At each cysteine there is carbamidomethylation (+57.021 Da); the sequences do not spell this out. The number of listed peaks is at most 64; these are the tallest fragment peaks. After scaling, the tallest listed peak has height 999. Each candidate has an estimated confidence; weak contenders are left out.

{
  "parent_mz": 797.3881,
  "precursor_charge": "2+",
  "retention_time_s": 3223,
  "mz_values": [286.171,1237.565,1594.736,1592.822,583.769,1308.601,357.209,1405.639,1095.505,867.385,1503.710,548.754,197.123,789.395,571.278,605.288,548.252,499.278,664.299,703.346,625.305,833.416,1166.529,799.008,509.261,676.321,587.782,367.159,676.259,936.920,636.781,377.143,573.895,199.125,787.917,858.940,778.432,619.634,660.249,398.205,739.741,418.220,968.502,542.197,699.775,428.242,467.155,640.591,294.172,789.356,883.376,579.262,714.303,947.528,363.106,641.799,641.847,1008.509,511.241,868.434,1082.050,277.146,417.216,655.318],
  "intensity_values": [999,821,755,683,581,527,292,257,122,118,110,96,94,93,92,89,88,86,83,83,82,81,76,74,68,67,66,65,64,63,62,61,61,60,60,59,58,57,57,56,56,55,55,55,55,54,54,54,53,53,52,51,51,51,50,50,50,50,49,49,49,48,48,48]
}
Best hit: AFEEKFDVEAAAPVA
Conf.: 0.99
Next best: -
Mods: none | Precursor error: -6.6 ppm | Share of listed intensity explained: 50% | Cleavages seen: 7 of 14 | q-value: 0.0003 | Measured neutral mass: 1592.762 Da | Order not shown by the fragments: A1-K5, F6-D7, V8-E9, V14-A15
Peak assignments: 286.171 is y3+; 357.209 is y4+; 428.242 is y5+; 499.278 is y6+; 548.252 is b9++; 548.754 is b9++ 13C; 583.769 is b10++; 605.288 is b5+; 703.346 is b13++; 867.385 is b7+; 1095.505 is b9+; 1166.529 is b10+; 1237.565 is b11+; 1308.601 is b12+; 1405.639 is b13+

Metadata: Proteolysis: trypsin.